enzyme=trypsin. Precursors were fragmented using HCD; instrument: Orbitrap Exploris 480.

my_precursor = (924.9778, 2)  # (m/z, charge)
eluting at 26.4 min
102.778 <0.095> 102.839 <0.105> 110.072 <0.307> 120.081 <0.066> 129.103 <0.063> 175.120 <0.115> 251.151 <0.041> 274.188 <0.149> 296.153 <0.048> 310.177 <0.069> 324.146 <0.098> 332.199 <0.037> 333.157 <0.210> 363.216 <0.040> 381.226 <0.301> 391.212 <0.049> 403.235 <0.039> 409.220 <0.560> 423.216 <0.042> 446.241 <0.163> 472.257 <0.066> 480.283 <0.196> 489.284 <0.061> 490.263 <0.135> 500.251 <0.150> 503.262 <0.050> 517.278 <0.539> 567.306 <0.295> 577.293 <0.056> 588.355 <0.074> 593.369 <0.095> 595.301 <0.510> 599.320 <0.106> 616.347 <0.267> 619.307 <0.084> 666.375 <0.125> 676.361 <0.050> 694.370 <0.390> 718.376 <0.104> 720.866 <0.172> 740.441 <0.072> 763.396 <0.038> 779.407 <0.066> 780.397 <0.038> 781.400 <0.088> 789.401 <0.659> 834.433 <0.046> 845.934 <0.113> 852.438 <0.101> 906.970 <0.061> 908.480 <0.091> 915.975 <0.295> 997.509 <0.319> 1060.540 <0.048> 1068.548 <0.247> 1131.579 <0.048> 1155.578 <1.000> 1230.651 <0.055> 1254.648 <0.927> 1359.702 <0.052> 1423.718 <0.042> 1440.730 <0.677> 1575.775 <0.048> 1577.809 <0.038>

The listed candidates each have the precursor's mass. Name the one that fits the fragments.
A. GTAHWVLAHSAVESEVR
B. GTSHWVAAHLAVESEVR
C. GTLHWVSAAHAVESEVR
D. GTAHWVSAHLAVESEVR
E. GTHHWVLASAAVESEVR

Option C, GTLHWVSAAHAVESEVR. Matching the b and y ions to the spectrum gives 14 for A, 13 for B, 23 for C, 14 for D and 13 for E.

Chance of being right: 0.99
Ion assignments:
m/z 110.072: immonium H
m/z 175.120: y1
m/z 251.151: int. LH
m/z 274.188: y2
m/z 296.153: int. HW-CO
m/z 324.146: int. HW
m/z 381.226: a4
m/z 391.212: b4-H2O
m/z 403.235: y3
m/z 409.220: b4
m/z 423.216: int. HWV
m/z 472.257: y4-H2O
m/z 490.263: y4
m/z 567.306: a5
m/z 577.293: b5-H2O
m/z 595.301: b5
m/z 619.307: y5
m/z 666.375: a6
m/z 676.361: b6-H2O
m/z 694.370: b6
m/z 718.376: y6
m/z 720.866: y13^2+
m/z 763.396: b7-H2O
m/z 780.397: y14-H2O^2+
m/z 781.400: b7
m/z 834.433: b8-H2O
m/z 845.934: y15^2+
m/z 852.438: b8
m/z 915.975: parent-H2O^2+
m/z 997.509: y9
m/z 1060.540: b10
m/z 1068.548: y10
m/z 1131.579: b11
m/z 1155.578: y11
m/z 1230.651: b12
m/z 1254.648: y12
m/z 1359.702: b13
m/z 1423.718: y13-NH3
m/z 1440.730: y13
m/z 1575.775: b15